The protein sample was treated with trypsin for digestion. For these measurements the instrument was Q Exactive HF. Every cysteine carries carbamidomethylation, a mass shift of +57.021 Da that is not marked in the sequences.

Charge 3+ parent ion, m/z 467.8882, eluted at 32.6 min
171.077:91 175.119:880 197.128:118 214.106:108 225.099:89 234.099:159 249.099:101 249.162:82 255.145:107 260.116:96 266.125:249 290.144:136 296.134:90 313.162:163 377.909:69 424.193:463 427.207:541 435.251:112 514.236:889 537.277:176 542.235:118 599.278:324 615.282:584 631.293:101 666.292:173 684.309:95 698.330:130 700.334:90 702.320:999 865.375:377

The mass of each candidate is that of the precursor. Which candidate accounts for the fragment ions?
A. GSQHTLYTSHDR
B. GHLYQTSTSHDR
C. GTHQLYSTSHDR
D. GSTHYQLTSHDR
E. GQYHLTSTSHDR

C - GTHQLYSTSHDR. Matched b and y ions per candidate: 6 for A, 8 for B, 12 for C, 6 for D and 8 for E.

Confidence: firm
Annotated peaks: 175.119 y1 | 214.106 y3++ | 225.099 SH internal | 266.125 HQ internal | 290.144 y2 | 296.134 b3 | 424.193 b4 | 427.207 y3 | 514.236 y4 | 537.277 b5 | 615.282 y5 | 684.309 y6-H2O | 700.334 b6 | 702.320 y6 | 865.375 y7